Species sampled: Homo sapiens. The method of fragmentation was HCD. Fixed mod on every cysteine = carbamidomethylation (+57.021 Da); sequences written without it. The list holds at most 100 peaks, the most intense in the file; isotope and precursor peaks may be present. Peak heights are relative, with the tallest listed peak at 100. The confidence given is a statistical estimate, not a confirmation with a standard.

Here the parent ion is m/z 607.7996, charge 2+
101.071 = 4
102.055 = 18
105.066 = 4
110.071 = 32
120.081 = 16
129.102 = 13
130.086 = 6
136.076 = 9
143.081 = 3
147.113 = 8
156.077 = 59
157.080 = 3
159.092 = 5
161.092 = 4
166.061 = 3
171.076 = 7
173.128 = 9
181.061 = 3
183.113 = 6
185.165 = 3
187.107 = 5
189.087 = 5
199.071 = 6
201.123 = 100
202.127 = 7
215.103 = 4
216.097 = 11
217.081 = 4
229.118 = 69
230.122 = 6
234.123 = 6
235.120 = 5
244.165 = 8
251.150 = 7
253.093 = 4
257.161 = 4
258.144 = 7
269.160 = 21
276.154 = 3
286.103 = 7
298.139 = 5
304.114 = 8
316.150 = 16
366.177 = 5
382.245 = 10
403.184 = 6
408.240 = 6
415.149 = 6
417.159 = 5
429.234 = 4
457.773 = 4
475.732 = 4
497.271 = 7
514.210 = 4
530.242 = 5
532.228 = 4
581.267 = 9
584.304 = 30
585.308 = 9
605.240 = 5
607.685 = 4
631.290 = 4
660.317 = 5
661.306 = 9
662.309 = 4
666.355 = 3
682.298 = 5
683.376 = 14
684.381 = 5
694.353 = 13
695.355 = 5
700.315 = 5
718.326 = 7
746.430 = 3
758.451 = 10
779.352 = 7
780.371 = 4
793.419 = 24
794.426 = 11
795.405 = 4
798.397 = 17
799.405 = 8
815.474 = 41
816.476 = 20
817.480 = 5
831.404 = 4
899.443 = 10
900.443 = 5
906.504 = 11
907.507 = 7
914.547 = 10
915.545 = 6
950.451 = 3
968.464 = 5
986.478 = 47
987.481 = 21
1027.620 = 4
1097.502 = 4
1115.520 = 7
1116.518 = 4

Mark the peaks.
156.08 [y1+ +H], 269.16 [y2+ +L], 382.25 [y3+ +L], 497.27 [y4+ +D], 584.30 [y5+ +S], 683.38 [y6+ +V], 798.40 [y7+ +D], 899.44 [y8+ +T], 986.48 [y9+ +S], 1115.52 [y10+ +E], 229.12 [b2+ +VE], 316.15 [b3+ +S], 532.23 [b5+ +TD], 631.29 [b6+ +V], 718.33 [b7+ +S], 251.15 [y2-H2O+], 968.46 [y9-H2O+], 1097.50 [y10-H2O+], 298.14 [b3-H2O+], 514.21 [b5-H2O+], 700.32 [b7-H2O+], 201.12 [a2+], 161.09 [int ST-CO], 171.08 [int ST-H2O], 187.11 [int VS], 189.09 [int ST], 199.07 [int ES-H2O], 215.10 [int DV], 217.08 [int ES], 286.10 [int STD-H2O], 304.11 [int STD], 403.18 [int STDV], 417.16 [int DVSD], 429.23 [int SDLL], 102.06 [imm(E)], 110.07 [imm(H)], 157.08 [y1+ iso1], 202.13 [a2+ iso1], 230.12 [b2+ iso1], 585.31 [y5+ iso1], 684.38 [y6+ iso1], 799.41 [y7+ iso1], 900.44 [y8+ iso1], 987.48 [y9+ iso1], 1116.52 [y10+ iso1]

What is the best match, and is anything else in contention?
VESTDVSDLLH
Posterior probability: 99%
Other contenders: nothing close

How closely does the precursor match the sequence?
Calculated m/z: 607.7986; error: +1.6 ppm.